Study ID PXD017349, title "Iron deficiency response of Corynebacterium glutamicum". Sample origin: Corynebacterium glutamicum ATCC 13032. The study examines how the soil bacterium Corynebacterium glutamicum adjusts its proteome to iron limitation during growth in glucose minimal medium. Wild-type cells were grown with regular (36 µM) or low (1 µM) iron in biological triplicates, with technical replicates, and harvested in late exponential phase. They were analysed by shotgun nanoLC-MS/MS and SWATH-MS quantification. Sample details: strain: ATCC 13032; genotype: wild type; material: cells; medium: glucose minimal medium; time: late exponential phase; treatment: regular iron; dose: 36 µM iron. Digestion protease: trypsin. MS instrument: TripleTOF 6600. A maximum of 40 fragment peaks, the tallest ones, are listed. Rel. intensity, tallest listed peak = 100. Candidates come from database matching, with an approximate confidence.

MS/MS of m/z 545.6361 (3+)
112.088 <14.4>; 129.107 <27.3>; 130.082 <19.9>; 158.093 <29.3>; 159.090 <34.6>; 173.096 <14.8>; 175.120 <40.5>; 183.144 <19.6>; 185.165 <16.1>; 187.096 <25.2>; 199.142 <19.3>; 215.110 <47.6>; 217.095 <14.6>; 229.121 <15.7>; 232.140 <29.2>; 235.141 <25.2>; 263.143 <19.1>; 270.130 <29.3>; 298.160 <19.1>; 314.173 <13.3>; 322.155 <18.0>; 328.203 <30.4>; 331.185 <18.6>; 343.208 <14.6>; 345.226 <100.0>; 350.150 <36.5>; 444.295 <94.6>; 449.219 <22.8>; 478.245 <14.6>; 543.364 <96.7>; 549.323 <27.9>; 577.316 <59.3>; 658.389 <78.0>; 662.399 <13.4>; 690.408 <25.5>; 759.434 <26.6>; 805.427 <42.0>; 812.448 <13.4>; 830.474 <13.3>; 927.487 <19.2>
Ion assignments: 345.23: y3, 543.36: y5, 444.30: y4, 658.39: y6, 577.32: b4, 215.11: y2-NH3, 805.43: b6, 175.12: y1, 350.15: int WY, 159.09: imm. W, 328.20: y3-NH3, 158.09: b2^2, 232.14: y2, 549.32: a4, 759.43: y7, 690.41: b5, 449.22: int WYV, 927.49: y9-H2O, 298.16: b2-NH3, 322.16: int WY-CO, 229.12: int ID, 478.25: b3, 112.09: imm. R-NH3, 314.17: int DVV, 830.47: y8
Call: KWYVIDATDVVLGR - almost certain, 99%
PTMs: none
Precursor error: +2.2 ppm
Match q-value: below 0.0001
Protein: Large ribosomal subunit protein uL13 (rplM, Q8NST6)
Neutral mass: 1633.886 Da
Order taken from the database: K1-W2